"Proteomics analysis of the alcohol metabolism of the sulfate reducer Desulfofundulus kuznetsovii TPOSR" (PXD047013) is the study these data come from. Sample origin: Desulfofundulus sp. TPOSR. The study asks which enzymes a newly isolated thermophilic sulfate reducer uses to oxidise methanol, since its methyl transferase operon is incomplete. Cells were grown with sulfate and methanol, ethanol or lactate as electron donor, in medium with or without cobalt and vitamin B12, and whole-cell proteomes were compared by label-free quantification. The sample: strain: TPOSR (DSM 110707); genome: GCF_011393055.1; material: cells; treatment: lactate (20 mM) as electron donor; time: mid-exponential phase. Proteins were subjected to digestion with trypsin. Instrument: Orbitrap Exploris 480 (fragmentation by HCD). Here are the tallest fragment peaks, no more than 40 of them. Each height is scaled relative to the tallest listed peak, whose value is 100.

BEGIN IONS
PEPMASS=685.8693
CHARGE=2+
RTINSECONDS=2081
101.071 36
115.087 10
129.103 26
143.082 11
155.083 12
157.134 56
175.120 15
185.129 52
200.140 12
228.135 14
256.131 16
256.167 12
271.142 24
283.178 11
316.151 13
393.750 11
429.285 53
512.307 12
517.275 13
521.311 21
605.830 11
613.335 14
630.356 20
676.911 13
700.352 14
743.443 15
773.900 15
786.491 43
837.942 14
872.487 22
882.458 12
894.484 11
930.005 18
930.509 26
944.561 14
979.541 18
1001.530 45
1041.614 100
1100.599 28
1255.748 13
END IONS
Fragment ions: 1001.53: y9 | 101.07: imm(Q) | 1100.60: y10 | 271.14: b3 | 872.49: y8 | 630.36: y6 | 175.12: y1 | 743.44: y7 | 613.34: y6-NH3 | 517.28: y5 | 143.08: b2 | 605.83: y11-H2O 2+ | 115.09: a2
Ranked matches: {"AAQVEELLEAAAR": "very strong, 99%"}
Modified residues: none
Monoisotopic mass: 1369.7201 Da
Precursor mass error: +2.8 ppm
Share of listed intensity explained: 30%
Source protein: DUF7744 domain-containing protein (SAMN02745219_00714, A0A1M6CPV5)
Order not fixed by the main ion series: E9-A12